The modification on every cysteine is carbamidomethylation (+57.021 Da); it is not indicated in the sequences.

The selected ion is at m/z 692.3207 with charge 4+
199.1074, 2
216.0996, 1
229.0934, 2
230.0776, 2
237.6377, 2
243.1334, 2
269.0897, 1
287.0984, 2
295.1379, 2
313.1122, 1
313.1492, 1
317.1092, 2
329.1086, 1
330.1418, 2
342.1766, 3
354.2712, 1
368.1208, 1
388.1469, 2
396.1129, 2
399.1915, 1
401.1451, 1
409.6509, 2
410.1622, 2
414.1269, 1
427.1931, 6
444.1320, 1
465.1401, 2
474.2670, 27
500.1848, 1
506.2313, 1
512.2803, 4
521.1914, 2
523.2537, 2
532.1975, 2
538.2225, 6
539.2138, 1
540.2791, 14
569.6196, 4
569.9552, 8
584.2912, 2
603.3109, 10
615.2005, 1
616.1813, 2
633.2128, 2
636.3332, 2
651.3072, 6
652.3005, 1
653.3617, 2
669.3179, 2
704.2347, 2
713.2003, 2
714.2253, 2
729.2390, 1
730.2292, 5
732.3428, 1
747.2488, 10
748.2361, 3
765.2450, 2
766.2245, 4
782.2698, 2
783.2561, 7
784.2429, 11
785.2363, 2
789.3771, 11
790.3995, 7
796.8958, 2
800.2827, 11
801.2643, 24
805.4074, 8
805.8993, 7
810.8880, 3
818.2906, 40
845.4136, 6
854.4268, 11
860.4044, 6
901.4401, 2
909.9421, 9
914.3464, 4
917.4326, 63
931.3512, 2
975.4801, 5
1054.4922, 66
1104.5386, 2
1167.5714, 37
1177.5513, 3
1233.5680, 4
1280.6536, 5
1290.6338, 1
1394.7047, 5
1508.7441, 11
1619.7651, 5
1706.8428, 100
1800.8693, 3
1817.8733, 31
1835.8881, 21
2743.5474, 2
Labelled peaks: 199.1074 = internal PT, 216.0996 = internal TN, 229.0934 = internal NN, 230.0776 = internal DN, 237.6377 = y4^2, 243.1334 = internal IE, 269.0897 = b3-18, 287.0984 = b3, 295.1379 = internal PTN-18, 313.1492 = internal PTN, 317.1092 = internal SDN, 330.1418 = internal TNN, 342.1766 = internal NNI, 388.1469 = internal SDNA, 414.1269 = b5-17, 427.1931 = internal PTNN, 474.2670 = y4, 540.2791 = internal PTNNI, 569.6196 = y16^3, 569.9552 = y16^3 iso1, 584.2912 = y11^2, 603.3109 = y5, 615.2005 = b7-18, 616.1813 = b7-17, 633.2128 = b7, 653.3617 = internal PTNNII, 729.2390 = b8-18, 730.2292 = b8-17, 732.3428 = y6, 747.2488 = b8, 789.3771 = y7, 796.8958 = y15-17^2, 800.2827 = b9-18, 801.2643 = b9-17, 805.4074 = y15^2, 818.2906 = b9, 845.4136 = y16-17^2, 860.4044 = y8, 909.9421 = y17-17^2, 914.3464 = b10-17, 917.4326 = y9, 1054.4922 = y10, 1167.5714 = y11, 1280.6536 = y12, 1394.7047 = y13, 1508.7441 = y14, 1706.8428 = y16, 1817.8733 = y17-18, 1835.8881 = y17
Candidate: NGDGSSDNAIEPTNNIIHGAGEEPTTR
ID confidence: confident, 99%
Also possible: nothing close
PTMs: none
Calculated mass: 2765.2489 Da
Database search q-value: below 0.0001
From protein: Uncharacterized protein (SMACR_01240, A0A8S8ZG55)
Protein's organism: Sordaria macrospora
Observed mass: 2765.254 Da

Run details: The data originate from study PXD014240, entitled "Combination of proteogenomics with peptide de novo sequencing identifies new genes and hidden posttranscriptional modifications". Sample source (organism): Sordaria macrospora. Conditions of this sample: strain: R19027 (wild type); genotype: wild type; genome: PRJNA391581; material: mycelium; time: 7 days; medium: BMM liquid medium; method: trypsin digestion, pH 8. The sample was digested using trypsin.